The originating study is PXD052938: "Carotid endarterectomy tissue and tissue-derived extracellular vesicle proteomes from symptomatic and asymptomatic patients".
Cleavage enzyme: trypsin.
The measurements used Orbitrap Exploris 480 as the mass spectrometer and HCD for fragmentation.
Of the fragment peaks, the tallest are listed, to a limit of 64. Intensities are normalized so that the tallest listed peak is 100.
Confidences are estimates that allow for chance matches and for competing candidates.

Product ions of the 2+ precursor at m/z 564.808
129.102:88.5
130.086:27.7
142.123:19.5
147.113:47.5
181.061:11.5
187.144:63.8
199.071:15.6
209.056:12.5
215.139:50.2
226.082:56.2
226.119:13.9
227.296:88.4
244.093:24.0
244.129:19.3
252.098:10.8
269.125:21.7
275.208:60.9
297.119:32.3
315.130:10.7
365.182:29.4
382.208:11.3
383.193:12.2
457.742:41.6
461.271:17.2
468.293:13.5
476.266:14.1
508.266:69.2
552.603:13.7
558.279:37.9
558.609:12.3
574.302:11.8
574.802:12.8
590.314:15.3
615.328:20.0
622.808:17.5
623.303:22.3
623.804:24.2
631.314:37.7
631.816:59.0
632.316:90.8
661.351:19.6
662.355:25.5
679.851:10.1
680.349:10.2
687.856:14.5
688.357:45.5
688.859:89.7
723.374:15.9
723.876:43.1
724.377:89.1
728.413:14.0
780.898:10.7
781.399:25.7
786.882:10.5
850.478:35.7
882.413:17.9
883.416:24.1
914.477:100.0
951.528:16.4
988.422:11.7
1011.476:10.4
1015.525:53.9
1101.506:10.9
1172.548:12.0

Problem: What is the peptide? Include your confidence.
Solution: ITGEIM[+15.9949]HALK
Reliability: 99%

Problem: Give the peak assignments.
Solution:
y1: 147.113
y4: 468.293
y5: 615.328
y6: 728.413
y8: 914.477
y8++: 457.742
y9: 1015.525
y9++: 508.266
b2: 215.139
y1-H2O: 129.102
y1-NH3: 130.086
y8-CH4SO: 850.478
y9-CH4SO: 951.528
y9-CH4SO++: 476.266
b4-H2O: 383.193
a2: 187.144
Further peaks fit a co-eluting peptide: ENAIDRAEQAEADKK/3 at m/z 563.28, with b2 244.093, y2 275.208, b3 315.130, y4 461.271, y5 590.314, y6 661.351